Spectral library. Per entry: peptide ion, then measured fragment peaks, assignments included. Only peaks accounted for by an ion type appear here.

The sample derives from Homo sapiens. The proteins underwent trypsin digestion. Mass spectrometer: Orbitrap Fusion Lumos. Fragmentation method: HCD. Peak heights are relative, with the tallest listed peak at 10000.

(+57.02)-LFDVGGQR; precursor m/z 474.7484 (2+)
101.070 [149] Imm-Q,
120.080 [868] Imm-F,
143.117 [10000] a1,
158.091 [168] y1-NH3,
175.118 [765] y1,
290.185 [4551] a2,
318.179 [456] b2,
360.196 [330] y3,
400.191 [203] y4-NH3,
417.218 [3032] y4,
433.206 [1270] b3,
516.286 [3301] y5,
614.287 [257] y6-NH3,
631.312 [9590] y6,
778.379 [6133] y7
Estimated confidence: fairly high